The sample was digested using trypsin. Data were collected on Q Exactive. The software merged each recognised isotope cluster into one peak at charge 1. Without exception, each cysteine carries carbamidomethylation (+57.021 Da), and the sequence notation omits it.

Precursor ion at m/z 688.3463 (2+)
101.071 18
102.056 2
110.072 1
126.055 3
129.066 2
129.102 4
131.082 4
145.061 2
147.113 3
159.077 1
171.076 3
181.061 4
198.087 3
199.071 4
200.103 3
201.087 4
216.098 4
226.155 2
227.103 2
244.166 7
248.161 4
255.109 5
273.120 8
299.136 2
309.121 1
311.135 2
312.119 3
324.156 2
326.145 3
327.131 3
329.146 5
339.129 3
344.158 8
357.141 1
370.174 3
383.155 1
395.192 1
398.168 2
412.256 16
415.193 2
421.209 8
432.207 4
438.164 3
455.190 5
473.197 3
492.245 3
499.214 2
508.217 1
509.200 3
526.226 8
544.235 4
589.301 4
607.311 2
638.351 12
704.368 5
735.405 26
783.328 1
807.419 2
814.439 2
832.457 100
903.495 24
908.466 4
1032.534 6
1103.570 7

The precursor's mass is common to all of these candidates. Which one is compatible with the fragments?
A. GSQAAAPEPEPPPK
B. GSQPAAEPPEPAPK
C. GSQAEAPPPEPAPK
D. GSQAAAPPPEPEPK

C, that is, GSQAEAPPPEPAPK.

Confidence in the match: 0.99
Explained peaks: [(147.113, "y1+"), (244.166, "y2+"), (412.256, "y4+"), (638.351, "y6+"), (735.405, "y7+"), (832.457, "y8+"), (903.495, "y9+"), (1032.534, "y10+"), (1103.570, "y11+"), (145.061, "b2+"), (273.120, "b3+"), (344.158, "b4+"), (473.197, "b5+"), (544.235, "b6+"), (129.102, "y1-H2O+"), (226.155, "y2-H2O+"), (814.439, "y8-H2O+"), (607.311, "y12-H2O++"), (255.109, "b3-H2O+"), (326.145, "b4-H2O+"), (327.131, "b4-NH3+"), (455.190, "b5-H2O+"), (526.226, "b6-H2O+"), (198.087, "internal SQ-H2O"), (200.103, "internal QA"), (201.087, "internal AE"), (216.098, "internal SQ"), (227.103, "internal PE"), (311.135, "internal QAE-H2O"), (324.156, "internal PPE"), (329.146, "internal QAE"), (395.192, "internal EAPP"), (421.209, "internal PPPE"), (492.245, "internal PPEPA"), (589.301, "internal PPPEPA"), (101.071, "immonium Q"), (102.056, "immonium E")]